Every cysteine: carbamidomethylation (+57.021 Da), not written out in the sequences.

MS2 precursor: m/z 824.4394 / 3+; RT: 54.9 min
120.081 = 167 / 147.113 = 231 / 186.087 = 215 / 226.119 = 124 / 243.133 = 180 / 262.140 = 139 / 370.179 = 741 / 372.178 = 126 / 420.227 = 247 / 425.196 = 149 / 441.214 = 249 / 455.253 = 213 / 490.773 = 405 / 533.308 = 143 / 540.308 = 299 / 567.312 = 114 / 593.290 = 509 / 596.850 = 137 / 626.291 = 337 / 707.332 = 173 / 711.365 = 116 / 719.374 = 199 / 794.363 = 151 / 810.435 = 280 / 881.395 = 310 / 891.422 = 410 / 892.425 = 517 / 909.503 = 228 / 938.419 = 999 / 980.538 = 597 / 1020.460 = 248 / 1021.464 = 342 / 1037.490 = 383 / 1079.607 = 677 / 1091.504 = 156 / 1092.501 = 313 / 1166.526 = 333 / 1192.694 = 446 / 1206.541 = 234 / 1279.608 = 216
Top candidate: DKPEGLAVVAVLIEVGSSNPAYDK
Posterior probability: 99%
Modified residues: none
Theoretical neutral mass: 2470.2955 Da
Mass error: +0.3 ppm
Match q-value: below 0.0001
From protein: Carbonic anhydrase (CA12, F1MPL2)
Protein's organism: Bos taurus
Neutral mass: 2470.296 Da
Stretches of unproven order: D1-A7, P20-A21
Fragment annotation:
120.081 = 167 "?" / 147.113 = 231 "y1" / 186.087 = 215 "?" / 226.119 = 124 "b2-H2O" / 243.133 = 180 "int IE" / 262.140 = 139 "y2" / 370.179 = 741 "?" / 372.178 = 126 "?" / 420.227 = 247 "?" / 425.196 = 149 "y3" / 441.214 = 249 "?" / 455.253 = 213 "b9++" / 490.773 = 405 "b10++" / 533.308 = 143 "?" / 540.308 = 299 "b11++" / 567.312 = 114 "int PEGLAV" / 593.290 = 509 "y5" / 596.850 = 137 "b12++" / 626.291 = 337 "?" / 707.332 = 173 "y6" / 711.365 = 116 "b7" / 719.374 = 199 "?" / 794.363 = 151 "y7" / 810.435 = 280 "b8" / 881.395 = 310 "y8" / 891.422 = 410 "?" / 892.425 = 517 "?" / 909.503 = 228 "b9" / 938.419 = 999 "y9" / 980.538 = 597 "b10" / 1020.460 = 248 "y10-NH3" / 1021.464 = 342 "?" / 1037.490 = 383 "y10" / 1079.607 = 677 "b11" / 1091.504 = 156 "?" / 1092.501 = 313 "?" / 1166.526 = 333 "y11" / 1192.694 = 446 "b12" / 1206.541 = 234 "?" / 1279.608 = 216 "y12"

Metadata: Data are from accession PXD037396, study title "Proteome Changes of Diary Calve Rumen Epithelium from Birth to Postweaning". This sample is of Bos taurus origin. The sample: strain: Holstein; material: rumen epithelium. The sample was digested using trypsin. The measurements used Q Exactive HF as the mass spectrometer and HCD for fragmentation.